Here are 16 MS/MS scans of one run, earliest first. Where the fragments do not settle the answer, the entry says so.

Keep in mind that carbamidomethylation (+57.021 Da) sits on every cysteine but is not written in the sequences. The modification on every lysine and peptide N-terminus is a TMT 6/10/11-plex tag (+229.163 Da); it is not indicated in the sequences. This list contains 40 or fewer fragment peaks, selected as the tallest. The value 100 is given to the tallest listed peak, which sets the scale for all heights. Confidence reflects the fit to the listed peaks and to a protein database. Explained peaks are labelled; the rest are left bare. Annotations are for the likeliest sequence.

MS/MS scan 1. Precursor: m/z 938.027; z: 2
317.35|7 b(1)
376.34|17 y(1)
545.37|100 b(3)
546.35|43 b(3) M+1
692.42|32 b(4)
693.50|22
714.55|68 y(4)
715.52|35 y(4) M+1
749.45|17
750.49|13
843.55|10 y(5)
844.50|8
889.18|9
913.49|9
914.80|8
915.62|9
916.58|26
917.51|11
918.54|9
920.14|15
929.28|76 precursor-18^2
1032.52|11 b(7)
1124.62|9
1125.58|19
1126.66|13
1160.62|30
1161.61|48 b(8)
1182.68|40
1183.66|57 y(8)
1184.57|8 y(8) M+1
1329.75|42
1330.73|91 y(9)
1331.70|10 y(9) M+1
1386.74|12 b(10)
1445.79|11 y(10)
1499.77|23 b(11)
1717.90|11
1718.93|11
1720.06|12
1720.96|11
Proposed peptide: SLDFPQN[+0.9840]EPQIK (prob. 0.65) / SLDFPQ[+0.9840]NEPQIK (prob. 0.20) / SLDFPQNEPQIK with an M+1 precursor (prob. 0.05)
Organism: Homo sapiens

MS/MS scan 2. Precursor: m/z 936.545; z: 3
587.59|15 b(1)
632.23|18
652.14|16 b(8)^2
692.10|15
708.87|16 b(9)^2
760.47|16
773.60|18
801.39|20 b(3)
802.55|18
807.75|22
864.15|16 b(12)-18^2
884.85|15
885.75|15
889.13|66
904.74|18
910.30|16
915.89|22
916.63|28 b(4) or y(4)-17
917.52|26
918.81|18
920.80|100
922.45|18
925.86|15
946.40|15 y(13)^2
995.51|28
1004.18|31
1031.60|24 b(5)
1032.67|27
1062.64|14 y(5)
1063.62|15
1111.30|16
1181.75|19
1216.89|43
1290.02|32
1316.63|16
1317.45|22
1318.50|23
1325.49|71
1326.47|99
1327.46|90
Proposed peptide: KVDDDLGTIESLEEAKK with an M+1 precursor (prob. 0.98)
Formula: C112[13C]16H216N24[15N]4O40
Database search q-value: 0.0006
Organism: Homo sapiens

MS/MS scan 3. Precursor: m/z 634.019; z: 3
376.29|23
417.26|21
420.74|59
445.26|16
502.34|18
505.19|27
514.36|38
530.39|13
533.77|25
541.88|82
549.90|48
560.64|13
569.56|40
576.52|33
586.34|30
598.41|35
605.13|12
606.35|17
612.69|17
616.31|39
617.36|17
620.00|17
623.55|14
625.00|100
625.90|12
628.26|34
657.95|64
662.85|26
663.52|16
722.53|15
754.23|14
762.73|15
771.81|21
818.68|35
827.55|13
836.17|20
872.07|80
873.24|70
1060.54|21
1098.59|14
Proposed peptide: no peptide assigned

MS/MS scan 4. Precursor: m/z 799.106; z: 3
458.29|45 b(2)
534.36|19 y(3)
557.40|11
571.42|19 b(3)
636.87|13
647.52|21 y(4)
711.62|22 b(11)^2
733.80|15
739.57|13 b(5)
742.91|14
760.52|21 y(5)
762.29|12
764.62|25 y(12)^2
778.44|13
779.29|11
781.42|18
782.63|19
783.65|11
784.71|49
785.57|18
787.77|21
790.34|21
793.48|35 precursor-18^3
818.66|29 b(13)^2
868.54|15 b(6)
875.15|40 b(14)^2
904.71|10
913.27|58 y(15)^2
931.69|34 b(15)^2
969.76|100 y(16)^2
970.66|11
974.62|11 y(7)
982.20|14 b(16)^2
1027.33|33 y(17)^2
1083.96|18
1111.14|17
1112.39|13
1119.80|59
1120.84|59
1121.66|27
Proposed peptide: IDLPAENSNSETIIITGK, carrying a sodium ion in place of a proton (+21.982 Da) at an undetermined site (prob. 0.90)
Organism: Homo sapiens

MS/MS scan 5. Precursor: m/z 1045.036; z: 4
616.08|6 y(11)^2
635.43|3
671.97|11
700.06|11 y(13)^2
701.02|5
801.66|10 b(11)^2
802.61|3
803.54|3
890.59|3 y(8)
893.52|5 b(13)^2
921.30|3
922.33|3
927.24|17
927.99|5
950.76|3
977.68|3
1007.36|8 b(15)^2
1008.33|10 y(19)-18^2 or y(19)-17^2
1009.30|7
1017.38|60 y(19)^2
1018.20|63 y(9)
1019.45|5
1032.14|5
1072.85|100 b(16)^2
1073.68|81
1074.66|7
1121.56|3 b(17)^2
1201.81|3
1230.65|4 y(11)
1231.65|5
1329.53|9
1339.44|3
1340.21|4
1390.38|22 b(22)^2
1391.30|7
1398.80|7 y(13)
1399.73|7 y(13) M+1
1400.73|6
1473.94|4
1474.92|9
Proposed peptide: GTAAENKENLDPSN[+0.9840]LMPPPNQTPAPDQPFALSTVR (prob. 0.30) / GTAAENKEN[+0.9840]LDPSNLMPPPNQTPAPDQPFALSTVR (prob. 0.15) / GTAAEN[+0.9840]KENLDPSNLMPPPNQTPAPDQPFALSTVR (prob. 0.15) / GTAAENKENLDPSNLMPPPN[+0.9840]QTPAPDQPFALSTVR (prob. 0.15)

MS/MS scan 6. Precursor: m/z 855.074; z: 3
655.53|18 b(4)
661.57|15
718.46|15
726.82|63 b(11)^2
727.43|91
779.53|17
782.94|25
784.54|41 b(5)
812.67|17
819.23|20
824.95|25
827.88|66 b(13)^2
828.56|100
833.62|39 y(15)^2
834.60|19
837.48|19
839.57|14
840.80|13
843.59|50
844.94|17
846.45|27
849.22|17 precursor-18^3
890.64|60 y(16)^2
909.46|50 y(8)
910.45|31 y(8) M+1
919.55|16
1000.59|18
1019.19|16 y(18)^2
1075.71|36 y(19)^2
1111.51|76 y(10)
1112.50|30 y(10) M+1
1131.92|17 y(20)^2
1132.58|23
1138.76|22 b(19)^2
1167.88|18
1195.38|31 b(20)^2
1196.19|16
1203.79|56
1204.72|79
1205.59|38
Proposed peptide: AILQENGCLSDSDMFSQAGLR with a sodium ion in place of a proton (+21.982 Da) (unlocalised) (prob. 0.40)

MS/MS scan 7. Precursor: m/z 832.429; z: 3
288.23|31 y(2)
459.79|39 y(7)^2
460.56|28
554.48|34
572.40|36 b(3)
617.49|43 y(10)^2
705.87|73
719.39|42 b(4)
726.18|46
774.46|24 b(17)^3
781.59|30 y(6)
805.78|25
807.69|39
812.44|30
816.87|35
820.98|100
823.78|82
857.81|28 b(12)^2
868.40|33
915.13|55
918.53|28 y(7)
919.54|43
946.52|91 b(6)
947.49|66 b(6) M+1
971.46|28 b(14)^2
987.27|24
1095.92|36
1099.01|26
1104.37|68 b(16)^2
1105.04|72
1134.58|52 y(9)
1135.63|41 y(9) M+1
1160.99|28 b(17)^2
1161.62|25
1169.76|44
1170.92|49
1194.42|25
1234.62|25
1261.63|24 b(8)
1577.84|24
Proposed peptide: QVDFLNWEVTDHNLHELR with an M+1 precursor (prob. 0.90) / QVDFLN[+0.9840]WEVTDHNLHELR (prob. 0.10)
Formula: C109[13C]4H169N30[15N]O33
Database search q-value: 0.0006
Organism: Homo sapiens

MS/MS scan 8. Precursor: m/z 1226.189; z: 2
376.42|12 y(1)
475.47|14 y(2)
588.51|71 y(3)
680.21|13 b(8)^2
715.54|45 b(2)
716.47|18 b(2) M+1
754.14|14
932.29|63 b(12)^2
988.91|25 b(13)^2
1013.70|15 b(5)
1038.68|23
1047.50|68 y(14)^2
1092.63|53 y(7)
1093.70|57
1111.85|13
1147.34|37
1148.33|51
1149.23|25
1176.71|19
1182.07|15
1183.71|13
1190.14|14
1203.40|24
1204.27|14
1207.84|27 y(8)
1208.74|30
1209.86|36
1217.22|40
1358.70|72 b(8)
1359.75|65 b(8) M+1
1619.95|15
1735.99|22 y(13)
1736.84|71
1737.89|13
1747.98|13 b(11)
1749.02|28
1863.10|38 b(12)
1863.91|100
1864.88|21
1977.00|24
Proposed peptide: QKPSNTEDFIEDIVK with an M+1 precursor (prob. 0.80) / QKPSN[+0.9840]TEDFIEDIVK (prob. 0.15)
Organism: Homo sapiens

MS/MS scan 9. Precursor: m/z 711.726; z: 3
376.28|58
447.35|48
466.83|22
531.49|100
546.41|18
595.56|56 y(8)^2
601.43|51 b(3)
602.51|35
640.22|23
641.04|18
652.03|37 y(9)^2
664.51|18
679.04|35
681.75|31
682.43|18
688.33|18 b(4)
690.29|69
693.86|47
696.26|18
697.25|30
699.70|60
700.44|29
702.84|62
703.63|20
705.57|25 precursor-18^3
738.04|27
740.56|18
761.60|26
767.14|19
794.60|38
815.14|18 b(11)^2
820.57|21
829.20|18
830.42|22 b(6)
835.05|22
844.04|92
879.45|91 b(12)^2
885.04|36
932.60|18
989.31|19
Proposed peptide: EELSAALEKAQEEAR with an M+1 precursor (prob. 0.80)

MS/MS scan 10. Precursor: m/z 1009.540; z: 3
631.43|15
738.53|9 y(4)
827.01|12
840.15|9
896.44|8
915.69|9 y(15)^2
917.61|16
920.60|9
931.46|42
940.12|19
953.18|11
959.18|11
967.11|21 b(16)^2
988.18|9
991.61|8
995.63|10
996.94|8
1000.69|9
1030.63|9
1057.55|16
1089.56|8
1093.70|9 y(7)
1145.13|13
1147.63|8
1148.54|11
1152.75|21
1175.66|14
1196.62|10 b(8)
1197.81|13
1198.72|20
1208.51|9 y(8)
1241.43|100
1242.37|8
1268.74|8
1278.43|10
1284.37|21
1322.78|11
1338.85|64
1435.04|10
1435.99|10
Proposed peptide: RAETHENEPGPLTVGDELLSQFK with an M+1 precursor (prob. 0.50)

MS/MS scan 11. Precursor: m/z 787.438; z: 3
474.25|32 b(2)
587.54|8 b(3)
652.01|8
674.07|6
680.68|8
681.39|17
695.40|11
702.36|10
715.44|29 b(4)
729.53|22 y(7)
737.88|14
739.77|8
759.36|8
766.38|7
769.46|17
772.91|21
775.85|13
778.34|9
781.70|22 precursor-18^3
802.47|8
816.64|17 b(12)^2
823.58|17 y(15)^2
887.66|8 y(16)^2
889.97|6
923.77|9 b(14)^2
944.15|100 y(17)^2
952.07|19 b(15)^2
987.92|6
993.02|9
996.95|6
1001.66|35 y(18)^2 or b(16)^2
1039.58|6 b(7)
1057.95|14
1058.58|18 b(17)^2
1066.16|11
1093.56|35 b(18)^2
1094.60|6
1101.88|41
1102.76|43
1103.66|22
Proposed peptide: EDLQPVQIQSLETLGVLAR with a sodium ion in place of a proton (+21.982 Da); the site is not settled (prob. 0.40)

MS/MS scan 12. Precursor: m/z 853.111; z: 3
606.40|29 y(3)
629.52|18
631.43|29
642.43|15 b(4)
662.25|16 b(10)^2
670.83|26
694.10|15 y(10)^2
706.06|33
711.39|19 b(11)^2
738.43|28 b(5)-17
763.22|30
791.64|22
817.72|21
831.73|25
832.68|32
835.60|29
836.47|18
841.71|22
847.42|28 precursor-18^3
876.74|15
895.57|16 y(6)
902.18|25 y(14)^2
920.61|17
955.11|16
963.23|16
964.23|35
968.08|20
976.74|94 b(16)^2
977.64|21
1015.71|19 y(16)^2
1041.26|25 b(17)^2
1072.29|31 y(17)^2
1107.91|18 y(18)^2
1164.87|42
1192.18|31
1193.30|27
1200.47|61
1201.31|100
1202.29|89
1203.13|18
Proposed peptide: NALNIGMVEEVLQSSDETK, carrying a sodium ion in place of a proton (+21.982 Da) at an undetermined site (prob. 0.40)

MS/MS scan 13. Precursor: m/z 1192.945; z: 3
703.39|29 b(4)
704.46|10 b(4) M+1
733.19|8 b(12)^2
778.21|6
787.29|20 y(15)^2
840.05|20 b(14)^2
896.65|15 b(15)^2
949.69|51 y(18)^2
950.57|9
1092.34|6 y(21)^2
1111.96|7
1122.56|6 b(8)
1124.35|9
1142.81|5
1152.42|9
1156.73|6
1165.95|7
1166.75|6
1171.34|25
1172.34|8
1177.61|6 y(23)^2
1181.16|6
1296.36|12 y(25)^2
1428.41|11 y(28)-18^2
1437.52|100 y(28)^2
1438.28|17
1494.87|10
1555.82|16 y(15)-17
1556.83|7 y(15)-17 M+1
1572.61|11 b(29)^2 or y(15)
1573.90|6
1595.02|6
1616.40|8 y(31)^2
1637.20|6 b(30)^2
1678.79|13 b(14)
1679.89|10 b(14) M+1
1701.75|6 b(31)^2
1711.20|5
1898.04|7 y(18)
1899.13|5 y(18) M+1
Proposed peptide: DNEDGPQHTVAAVDLLVPGVGELFGGGLREER with an M+1 precursor (prob. 0.35)

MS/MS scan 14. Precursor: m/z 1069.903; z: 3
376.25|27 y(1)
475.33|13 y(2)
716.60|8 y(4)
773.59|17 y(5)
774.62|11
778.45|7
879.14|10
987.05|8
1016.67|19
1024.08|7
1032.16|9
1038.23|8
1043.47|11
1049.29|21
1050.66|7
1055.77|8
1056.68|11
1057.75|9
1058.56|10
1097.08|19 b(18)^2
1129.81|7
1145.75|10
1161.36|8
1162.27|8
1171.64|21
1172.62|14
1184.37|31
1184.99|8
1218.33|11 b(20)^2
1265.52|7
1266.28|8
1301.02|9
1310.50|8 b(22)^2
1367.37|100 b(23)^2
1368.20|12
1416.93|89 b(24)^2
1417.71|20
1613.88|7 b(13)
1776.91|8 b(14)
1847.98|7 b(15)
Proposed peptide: TVTLQGN[+0.9840]LDPCALYASEEEIGQLVK (prob. 0.55) / TVTLQ[+0.9840]GNLDPCALYASEEEIGQLVK (prob. 0.25)

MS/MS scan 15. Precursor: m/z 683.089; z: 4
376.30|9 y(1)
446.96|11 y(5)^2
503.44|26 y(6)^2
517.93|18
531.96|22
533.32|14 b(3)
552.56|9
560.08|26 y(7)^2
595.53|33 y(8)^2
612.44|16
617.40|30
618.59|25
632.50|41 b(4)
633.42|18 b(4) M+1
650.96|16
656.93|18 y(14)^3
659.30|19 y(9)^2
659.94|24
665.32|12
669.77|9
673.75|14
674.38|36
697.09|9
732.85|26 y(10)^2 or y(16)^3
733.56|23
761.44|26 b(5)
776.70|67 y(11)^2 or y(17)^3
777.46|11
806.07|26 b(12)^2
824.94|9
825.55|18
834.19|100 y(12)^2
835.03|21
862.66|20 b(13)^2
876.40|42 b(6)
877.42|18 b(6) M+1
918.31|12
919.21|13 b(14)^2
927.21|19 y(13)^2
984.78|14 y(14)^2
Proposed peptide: N[+0.9840]GMVEDWDSFQAILDHTYK with an M+1 precursor (prob. 0.90)
Formula: C117[13C]8H184N26[15N]2O38S
Organism: Homo sapiens

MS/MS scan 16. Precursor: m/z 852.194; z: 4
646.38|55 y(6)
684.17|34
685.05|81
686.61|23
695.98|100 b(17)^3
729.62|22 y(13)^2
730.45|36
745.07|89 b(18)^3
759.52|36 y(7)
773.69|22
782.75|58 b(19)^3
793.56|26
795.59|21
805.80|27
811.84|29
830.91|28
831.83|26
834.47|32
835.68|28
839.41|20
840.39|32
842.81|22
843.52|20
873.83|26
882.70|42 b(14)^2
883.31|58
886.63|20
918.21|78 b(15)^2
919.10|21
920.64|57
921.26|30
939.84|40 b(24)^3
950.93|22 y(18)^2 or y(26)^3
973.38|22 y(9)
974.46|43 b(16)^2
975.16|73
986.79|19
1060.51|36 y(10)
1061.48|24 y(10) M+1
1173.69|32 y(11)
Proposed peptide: IPDRPYSLFEGMAGAIHFLSDVLGPETSR with an M+1 precursor (prob. 0.85)
Formula: C151[13C]4H239N38[15N]O45S
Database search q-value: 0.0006
Organism: Homo sapiens

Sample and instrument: The sample is from Homo sapiens. Proteolysis: trypsin. How were the spectra acquired? On Orbitrap Fusion Lumos, using CID. The fragment scans are low resolution (about ±0.5 m/z).